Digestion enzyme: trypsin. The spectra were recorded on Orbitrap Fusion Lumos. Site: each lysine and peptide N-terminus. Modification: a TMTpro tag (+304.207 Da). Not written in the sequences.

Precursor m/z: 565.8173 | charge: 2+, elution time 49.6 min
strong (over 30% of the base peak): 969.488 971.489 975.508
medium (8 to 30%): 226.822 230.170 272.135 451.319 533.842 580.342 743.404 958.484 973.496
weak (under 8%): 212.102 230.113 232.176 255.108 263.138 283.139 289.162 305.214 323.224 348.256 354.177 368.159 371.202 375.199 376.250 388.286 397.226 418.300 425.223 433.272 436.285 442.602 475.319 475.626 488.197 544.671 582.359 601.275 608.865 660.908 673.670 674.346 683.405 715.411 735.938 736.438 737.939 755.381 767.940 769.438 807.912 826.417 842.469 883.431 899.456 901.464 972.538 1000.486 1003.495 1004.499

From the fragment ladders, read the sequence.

Taking the precursor at m/z 565.8173 with its charge of 2+, we get a neutral mass of 1129.620 Da.

b ions in order from the N-terminus, measured from a proton (1.007):
b1 376.250: +375.243 = A with the terminal +304.21
b2 433.272: +57.022 = G
b3 580.342: +147.070 = F
b4 743.404: +163.062 = Y
b5 842.469: +99.065 = V
Delta mass, final b ion to full peptide (MH+ minus water): 270.15 = a gap (could be N + R, in either order)

That gives AGFYV(270.15 Da); these steps do not settle the rest.

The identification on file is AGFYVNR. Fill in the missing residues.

Gap 270.15 -> NR (270.144)
The peptide's calculated mass is 1129.620 Da.

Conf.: near certain
What each peak is:
289.162,y2
755.381,y6
376.250,b1
433.272,b2
580.342,b3
743.404,b4
842.469,b5
272.135,y2-NH3
371.202,y3-NH3
348.256,a1
715.411,a4
305.214,intact tag